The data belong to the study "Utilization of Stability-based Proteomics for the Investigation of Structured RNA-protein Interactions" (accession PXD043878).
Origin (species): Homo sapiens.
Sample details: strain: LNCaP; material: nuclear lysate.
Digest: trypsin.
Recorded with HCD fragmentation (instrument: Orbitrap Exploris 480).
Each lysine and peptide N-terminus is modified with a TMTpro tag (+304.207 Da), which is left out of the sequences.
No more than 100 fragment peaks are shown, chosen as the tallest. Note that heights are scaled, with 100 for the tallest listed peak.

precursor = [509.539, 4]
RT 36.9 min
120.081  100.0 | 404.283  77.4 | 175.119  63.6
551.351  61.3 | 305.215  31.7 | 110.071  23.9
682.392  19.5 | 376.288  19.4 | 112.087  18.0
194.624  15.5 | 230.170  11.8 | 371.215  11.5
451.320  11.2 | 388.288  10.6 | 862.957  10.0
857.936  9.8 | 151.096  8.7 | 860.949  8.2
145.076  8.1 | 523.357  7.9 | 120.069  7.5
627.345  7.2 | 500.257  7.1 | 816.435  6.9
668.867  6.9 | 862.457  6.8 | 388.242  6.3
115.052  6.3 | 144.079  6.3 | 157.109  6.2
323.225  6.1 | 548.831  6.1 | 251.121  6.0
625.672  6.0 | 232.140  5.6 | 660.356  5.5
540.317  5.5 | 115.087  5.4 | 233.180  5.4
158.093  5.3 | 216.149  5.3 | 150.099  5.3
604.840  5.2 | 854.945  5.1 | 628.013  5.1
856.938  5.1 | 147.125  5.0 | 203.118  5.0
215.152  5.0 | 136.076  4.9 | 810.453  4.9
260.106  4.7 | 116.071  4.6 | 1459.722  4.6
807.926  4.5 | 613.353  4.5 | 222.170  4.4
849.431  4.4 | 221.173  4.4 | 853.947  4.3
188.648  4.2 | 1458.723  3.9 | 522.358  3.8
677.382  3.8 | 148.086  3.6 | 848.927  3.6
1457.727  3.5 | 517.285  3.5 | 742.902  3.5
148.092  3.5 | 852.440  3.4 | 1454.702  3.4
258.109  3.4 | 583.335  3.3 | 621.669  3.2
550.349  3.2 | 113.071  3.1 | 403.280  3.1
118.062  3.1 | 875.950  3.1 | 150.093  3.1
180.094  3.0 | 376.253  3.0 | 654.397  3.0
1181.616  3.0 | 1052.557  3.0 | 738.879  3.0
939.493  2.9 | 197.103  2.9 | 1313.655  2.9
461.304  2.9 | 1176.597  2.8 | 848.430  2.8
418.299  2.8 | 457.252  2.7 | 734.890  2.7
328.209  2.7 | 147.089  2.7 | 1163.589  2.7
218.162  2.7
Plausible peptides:
* VFMQEFKEGRR [99%]
PTMs: only the fixed ones | Neutral mass: 2034.127 Da
Fragment matches: 175.119 y1 +R, 388.242 y3 +GR, 194.624 y3++, 517.285 y4 +E, 548.831 y6++ +FK, 613.353 y7++ +E, 677.382 y8++ +Q, 742.902 y9++ +M, 816.435 y10++ +F, 404.283 b1 +V, 551.351 b2 +F, 682.392 b3 +M, 810.453 b4 +Q, 939.493 b5 +E, 157.109 y1-H2O, 158.093 y1-NH3, 371.215 y3-NH3, 500.257 y4-NH3, 540.317 y6-NH3++, 604.840 y7-NH3++, 668.867 y8-NH3++, 807.926 y10-NH3++, 376.288 a1, 523.357 a2, 654.397 a3, 258.109 QE internal, 260.106 MQ internal, 112.087 imm R-NH3, 120.081 imm F, 305.215 cleaved tag